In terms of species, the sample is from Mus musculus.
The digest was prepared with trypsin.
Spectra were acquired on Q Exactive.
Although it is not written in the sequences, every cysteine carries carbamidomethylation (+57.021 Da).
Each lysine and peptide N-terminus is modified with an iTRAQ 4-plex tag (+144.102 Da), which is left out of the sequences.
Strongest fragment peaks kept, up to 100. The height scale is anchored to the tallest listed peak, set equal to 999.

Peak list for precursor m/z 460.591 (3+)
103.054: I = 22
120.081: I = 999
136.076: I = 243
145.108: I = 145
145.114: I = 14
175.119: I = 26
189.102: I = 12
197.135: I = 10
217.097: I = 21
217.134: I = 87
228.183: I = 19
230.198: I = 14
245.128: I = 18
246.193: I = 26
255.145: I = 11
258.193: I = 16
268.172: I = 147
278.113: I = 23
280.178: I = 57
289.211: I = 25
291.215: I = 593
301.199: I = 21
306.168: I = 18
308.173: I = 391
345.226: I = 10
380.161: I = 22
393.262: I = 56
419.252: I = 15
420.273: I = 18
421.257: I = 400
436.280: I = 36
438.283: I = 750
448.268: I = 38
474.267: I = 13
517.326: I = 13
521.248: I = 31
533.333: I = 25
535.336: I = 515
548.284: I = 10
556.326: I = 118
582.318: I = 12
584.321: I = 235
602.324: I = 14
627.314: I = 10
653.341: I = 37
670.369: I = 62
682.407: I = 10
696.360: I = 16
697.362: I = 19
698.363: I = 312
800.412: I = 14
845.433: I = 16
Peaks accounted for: 120.081 = F immonium, 136.076 = Y immonium, 145.108 = intact tag, 217.134 = int(FP-CO), 245.128 = int(FP), 268.172 = y(3)²⁺, 278.113 = int(YN), 280.178 = a(1), 291.215 = y(1), 308.173 = b(1), 393.262 = a(2), 420.273 = y(2)-H2O, 421.257 = b(2), 438.283 = y(2), 517.326 = y(3)-H2O, 535.336 = y(3), 556.326 = a(3), 584.321 = b(3), 670.369 = a(4), 682.407 = y(4), 698.363 = b(4), 845.433 = b(5)
Leading candidate: YIYNFPFK
Probability correct: 0.99
Mods: only the fixed ones
Chemical formula: C65[13C]6H98N12[15N]2O14
Calculated mass: 1378.7529 Da
Intensity explained: 90%
Backbone bonds with an ion: 7 of 7
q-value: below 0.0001
From protein: Ecto-ADP-ribosyltransferase 3 (Art3, Q8R2G4)
Protein positions: 129-136
Neutral mass: 1378.751 Da
Residues the ladder does not order: none